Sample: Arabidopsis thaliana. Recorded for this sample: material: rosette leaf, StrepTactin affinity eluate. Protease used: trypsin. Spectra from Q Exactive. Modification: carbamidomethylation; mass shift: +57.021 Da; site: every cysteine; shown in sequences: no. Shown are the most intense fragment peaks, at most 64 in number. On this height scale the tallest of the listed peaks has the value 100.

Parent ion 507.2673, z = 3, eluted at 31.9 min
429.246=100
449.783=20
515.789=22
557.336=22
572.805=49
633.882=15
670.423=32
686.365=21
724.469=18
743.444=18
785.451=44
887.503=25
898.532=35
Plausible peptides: {"EFVDMLDLKPGQK": "99%"}
Modifications: none
Chemical formula: C68H110N16O21S
Theoretical neutral mass: 1518.7752 Da
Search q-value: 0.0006
Precursor neutral mass: 1518.780 Da
Residues whose order the peaks leave open: E1-V3, D4-M5, P10-K13
Peak annotations:
429.246 y4
557.336 y5 +K
670.423 y6 +L
785.451 y7 +D
898.532 y8 +L
572.805 y10^2 +DM